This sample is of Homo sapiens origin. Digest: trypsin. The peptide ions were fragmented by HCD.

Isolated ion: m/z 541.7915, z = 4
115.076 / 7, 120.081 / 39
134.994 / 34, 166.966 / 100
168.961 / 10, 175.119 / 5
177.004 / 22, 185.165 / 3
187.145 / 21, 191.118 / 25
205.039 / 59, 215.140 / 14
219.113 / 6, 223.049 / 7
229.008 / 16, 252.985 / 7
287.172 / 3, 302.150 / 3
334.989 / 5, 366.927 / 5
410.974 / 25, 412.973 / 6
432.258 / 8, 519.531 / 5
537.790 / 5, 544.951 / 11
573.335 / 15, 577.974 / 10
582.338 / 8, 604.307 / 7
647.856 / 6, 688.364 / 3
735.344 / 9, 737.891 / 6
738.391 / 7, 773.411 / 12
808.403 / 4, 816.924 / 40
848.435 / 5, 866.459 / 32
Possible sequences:
* AFTLVSAVERELLMGDKER (0.99)
Modifications: none | Chemical formula: C94H158N26O30S | Calculated mass: 2163.1358 Da | Explained intensity: 38% | Backbone bonds with an ion: 11 of 18 | Protein match: Transforming growth factor-beta receptor-associated protein 1 (TGFBRAP1, Q8WUH2) | Position in protein: 6-24 | Organism: Homo sapiens | Order not fixed by the main ion series: A1-F2, T3-L4, E9-L12, G15-D16, K17-E18
What each peak is: 120.081 imm(F) | 175.119 y1 | 191.118 a2 | 219.113 b2 | 302.150 b3-H2O | 432.258 y3 | 544.951 y14^3 | 577.974 y15^3 | 604.307 y5 | 688.364 y11^2 | 735.344 y6 | 737.891 y12^2 | 738.391 y12^2 isotope | 773.411 y13^2 | 808.403 y14-NH3^2 | 816.924 y14^2 | 848.435 y7 | 866.459 y15^2